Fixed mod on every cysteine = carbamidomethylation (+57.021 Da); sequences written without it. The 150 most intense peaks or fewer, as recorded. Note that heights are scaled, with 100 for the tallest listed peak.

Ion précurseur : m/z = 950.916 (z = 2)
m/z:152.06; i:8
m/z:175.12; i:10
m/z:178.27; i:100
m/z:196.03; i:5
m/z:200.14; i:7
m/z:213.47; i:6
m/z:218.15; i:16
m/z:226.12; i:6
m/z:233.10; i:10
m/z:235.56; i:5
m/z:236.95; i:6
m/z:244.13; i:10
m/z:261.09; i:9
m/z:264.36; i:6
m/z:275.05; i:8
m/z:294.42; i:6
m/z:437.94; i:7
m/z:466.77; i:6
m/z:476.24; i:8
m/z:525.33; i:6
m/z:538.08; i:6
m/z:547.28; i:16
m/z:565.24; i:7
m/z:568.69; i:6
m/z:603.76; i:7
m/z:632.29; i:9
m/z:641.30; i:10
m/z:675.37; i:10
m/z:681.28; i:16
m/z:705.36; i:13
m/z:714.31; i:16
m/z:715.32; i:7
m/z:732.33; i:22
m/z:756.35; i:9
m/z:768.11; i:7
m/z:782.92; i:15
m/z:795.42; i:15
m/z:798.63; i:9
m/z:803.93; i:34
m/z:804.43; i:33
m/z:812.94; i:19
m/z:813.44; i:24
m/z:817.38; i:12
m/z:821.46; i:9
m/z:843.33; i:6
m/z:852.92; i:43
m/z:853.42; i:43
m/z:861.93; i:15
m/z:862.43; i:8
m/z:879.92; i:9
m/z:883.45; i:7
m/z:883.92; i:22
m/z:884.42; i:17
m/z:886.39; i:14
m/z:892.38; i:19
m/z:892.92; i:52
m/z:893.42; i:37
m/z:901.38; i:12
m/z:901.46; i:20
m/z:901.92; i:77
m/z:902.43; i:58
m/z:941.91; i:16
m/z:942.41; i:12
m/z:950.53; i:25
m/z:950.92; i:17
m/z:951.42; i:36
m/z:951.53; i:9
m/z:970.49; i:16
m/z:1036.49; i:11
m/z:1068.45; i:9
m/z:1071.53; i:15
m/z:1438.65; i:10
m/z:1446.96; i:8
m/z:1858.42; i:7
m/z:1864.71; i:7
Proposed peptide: EMEDKVTS[Phospho]PEKAEEAK (almost certain, 98%)
Calculated monoisotopic mass: 1899.8173 Da
Intensity explained: 33%
Bond coverage: 8 of 15
Measured neutral mass: 1899.817 Da
Residues whose order the peaks leave open: E1-M2, D4-V6, T7-S8, P9-E10, A15-K16
Annotated peaks:
y2: 218.15
y4: 476.24
y5: 547.28
y6: 675.37
y8: 901.46
y13++: 756.35
b2: 261.09
b6: 732.33
y2-H2O: 200.14
y8-H2O: 883.45
y9-H3PO4: 970.49
y10-H3PO4: 1071.53
b6-H2O: 714.31
a2: 233.10
precursor-H3PO4++: 901.92
precursor-H2O++: 941.91
precursor++: 950.92
b6-H2O M+1: 715.32
precursor-H3PO4++ M+1: 902.43
precursor-H2O++ M+1: 942.41
precursor++ M+1: 951.42

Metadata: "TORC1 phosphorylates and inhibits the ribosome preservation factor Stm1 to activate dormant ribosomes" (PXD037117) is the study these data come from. Species in the dataset: Saccharomyces cerevisiae and Homo sapiens. The peptides were measured on Orbitrap Fusion Lumos.